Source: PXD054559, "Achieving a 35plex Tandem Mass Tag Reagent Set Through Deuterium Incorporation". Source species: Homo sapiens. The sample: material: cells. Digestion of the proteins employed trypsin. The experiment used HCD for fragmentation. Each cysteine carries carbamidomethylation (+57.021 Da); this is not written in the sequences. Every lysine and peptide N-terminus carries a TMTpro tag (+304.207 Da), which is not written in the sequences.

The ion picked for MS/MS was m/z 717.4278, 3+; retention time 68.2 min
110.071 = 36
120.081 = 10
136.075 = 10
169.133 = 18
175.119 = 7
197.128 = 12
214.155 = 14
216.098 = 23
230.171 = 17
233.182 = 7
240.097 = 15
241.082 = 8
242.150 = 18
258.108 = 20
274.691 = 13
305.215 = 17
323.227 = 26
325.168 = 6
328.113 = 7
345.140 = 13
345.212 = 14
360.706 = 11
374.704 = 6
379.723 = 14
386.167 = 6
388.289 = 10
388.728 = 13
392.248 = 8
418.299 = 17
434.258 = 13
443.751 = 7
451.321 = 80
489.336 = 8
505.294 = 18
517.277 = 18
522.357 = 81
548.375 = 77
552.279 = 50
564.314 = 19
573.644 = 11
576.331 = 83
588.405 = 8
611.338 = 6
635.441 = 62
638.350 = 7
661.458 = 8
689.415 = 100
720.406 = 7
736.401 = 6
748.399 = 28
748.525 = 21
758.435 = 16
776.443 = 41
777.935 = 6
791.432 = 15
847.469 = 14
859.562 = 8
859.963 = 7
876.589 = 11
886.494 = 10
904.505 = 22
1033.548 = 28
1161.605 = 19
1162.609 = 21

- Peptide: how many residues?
  14 residues in total.

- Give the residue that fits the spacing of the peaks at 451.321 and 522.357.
  The gap comes to 71.036. The residue that fits is alanine (A), residue mass 71.037.

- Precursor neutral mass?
  2149.262 Da, which is the difference m/z − 1.00728 multiplied by 3.

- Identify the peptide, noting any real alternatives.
  EAALSQEQIQILAK 99%

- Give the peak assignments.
  - y1, 451.321
- y2, 522.357
- y3, 635.441
- y4, 748.525
- y5, 876.589
- b1, 434.258
- b2, 505.294
- b3, 576.331
- b4, 689.415
- b5, 776.443
- b6, 904.505
- b7, 1033.548
- b8, 1161.605
- y5-17, 859.562
- b5-18, 758.435
- b6-18, 886.494
- int(QI-28), 214.155
- int(SQ), 216.098
- int(QE-18), 240.097
- int(QI), 242.150
- int(QE), 258.108
- int(SQE), 345.140
- int(QEQ), 386.167
- whole tag, 305.215
- b8 isotope, 1162.609

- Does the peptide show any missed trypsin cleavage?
  Count: 0.

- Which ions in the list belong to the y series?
  y1, y2, y3, y4 and y5.

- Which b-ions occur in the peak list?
  b1, b2, b3, b4, b5, b6, b7 and b8.